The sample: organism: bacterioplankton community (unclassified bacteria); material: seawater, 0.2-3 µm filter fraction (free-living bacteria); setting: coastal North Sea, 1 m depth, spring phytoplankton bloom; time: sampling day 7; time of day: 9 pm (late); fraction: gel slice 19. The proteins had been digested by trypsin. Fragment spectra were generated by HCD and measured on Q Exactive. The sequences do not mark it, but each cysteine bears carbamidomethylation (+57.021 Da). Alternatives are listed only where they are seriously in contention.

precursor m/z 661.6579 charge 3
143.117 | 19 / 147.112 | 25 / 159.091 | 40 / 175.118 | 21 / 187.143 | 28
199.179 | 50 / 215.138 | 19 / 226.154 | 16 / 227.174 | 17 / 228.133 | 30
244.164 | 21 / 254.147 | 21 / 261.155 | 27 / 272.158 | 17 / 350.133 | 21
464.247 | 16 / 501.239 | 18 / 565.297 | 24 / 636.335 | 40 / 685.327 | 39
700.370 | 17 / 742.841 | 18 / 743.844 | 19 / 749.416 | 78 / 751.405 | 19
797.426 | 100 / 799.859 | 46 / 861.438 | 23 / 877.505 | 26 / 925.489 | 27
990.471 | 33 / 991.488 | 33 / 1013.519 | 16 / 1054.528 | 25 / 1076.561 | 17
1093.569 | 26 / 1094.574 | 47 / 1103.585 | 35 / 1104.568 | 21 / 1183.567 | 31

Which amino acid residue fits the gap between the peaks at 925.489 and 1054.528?
For a gap of 129.039, the match is glutamate (E), with residue mass 129.043.

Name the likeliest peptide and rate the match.
- LGTLNDWEEQPAKYYR [very strong]

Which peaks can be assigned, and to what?
175.12 → y(1)
501.24 → y(3)
700.37 → y(5)
797.43 → y(6)
925.49 → y(7)
1054.53 → y(8)
1183.57 → y(9)
685.33 → y(10)^2
742.84 → y(11)^2
799.86 → y(12)^2
272.16 → b(3)
254.15 → b(3)-H2O
143.12 → a(2)
244.16 → a(3)
159.09 → imm. W

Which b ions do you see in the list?
b3.

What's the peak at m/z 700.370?
Identity of m/z 700.370: y(5) - the last 5 residues (AKYYR), charge 1+.

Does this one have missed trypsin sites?
1 in total, after K13.

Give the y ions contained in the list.
y1, y3, y5, y6, y7, y8, y9, y10, y11 and y12.